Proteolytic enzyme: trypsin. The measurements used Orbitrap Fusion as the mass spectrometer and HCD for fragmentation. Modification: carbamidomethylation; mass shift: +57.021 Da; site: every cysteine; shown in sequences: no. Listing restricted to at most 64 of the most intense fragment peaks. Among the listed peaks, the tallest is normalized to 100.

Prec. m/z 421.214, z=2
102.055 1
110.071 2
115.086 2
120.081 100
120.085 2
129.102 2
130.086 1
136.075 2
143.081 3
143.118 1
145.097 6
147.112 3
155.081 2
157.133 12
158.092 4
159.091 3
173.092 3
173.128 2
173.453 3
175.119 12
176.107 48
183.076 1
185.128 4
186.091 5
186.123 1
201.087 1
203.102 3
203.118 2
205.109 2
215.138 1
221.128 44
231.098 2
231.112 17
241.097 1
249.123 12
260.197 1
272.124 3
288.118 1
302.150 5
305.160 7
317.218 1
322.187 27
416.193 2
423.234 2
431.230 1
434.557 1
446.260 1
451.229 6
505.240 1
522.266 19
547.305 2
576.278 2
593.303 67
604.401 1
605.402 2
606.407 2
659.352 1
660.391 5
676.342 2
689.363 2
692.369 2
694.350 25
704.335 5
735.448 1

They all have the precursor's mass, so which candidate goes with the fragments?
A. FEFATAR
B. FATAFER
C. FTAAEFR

Pick C, FTAAEFR. The b and y ion matches total 2 for A, 4 for B and 7 for C.

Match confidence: 0.99
Fragment matches: 102.055 (immonium E), 115.086 (int. AA-CO), 120.081 (immonium F), 143.081 (int. AA), 145.097 (int. TA-CO), 155.081 (int. TA-H2O), 158.092 (y1-NH3), 173.092 (int. TA), 175.119 (y1), 183.076 (int. AE-H2O), 201.087 (int. AE), 221.128 (a2), 231.112 (b2-H2O), 249.123 (b2), 272.124 (int. AAE), 302.150 (b3-H2O), 305.160 (y2-NH3), 322.187 (y2), 451.229 (y3), 505.240 (y4-NH3), 522.266 (y4), 576.278 (y5-NH3), 593.303 (y5), 676.342 (y6-H2O), 694.350 (y6)